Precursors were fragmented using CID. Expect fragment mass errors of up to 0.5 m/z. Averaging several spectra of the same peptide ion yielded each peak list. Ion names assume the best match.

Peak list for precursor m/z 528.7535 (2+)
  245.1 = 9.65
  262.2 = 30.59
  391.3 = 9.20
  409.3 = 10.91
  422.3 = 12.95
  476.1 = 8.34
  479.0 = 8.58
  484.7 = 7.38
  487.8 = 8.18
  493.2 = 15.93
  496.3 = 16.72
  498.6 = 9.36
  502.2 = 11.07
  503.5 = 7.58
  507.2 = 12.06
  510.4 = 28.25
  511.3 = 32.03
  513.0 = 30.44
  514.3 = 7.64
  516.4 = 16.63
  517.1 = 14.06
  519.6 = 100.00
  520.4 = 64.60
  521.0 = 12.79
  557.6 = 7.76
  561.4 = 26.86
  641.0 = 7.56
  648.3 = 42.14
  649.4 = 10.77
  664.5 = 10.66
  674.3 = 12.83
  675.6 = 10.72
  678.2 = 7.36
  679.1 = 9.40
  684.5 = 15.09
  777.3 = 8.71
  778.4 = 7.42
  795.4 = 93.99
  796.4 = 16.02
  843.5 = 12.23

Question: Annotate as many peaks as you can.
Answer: y5 at 561.4 | y6 +S at 648.3 | b3 +FNF at 409.3 | b4 +S at 496.3 | b2-NH3 or y2-NH3 at 245.1 | y2 or b2 at 262.2 | y3 or b3-H2O at 391.3 | y7 or b7 at 795.4 | parent-H2O++ at 519.6

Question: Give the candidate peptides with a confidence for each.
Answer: {"FNFSGLEDK": "99%"}

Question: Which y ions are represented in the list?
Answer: y5 and y6.